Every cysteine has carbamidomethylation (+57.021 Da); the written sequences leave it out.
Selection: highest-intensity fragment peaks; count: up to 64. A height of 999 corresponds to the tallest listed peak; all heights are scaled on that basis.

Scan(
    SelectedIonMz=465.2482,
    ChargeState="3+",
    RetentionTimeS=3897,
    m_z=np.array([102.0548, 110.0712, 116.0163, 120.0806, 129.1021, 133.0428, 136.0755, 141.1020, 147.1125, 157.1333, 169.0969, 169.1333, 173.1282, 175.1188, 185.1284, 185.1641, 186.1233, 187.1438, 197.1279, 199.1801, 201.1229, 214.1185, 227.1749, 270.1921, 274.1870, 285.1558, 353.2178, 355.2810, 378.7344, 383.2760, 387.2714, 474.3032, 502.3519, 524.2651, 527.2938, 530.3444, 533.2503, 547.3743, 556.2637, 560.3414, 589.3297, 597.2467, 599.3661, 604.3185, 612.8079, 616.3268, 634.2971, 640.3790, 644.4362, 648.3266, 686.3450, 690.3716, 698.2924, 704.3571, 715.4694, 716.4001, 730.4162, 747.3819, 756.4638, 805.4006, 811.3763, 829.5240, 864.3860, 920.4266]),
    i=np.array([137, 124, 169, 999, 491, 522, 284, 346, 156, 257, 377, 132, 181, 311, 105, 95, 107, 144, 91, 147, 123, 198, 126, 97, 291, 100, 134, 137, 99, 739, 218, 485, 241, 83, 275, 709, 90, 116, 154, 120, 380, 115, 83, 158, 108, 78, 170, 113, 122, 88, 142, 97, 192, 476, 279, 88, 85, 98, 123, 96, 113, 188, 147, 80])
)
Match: RLLFCDDSIVR
Conf.: 75%
Close rivals: RILFCDDSIVR, 20%
The sequence fits with Ile and with Leu.
Precursor neutral mass: 1392.723 Da
Fragment assignments for the leading candidate:
m/z 175.1188: y1
m/z 274.1870: y2
m/z 387.2714: y3
m/z 474.3032: y4
m/z 589.3297: y5
m/z 704.3571: y6
m/z 864.3860: y7
m/z 270.1921: b2
m/z 383.2760: b3
m/z 530.3444: b4
m/z 690.3716: b5
m/z 805.4006: b6
m/z 920.4266: b7
m/z 686.3450: y6-H2O
m/z 355.2810: a3
m/z 502.3519: a4
m/z 173.1282: internal SI-CO
m/z 199.1801: internal LL-CO
m/z 201.1229: internal SI
m/z 227.1749: internal LL
m/z 120.0806: imm. F
m/z 133.0428: imm. C(cam)

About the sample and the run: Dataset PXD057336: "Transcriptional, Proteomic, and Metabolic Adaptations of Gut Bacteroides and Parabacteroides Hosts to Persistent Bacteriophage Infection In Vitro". Digestion was done with trypsin. The mass spectrometer used was Orbitrap Exploris 480, with HCD as the fragmentation method.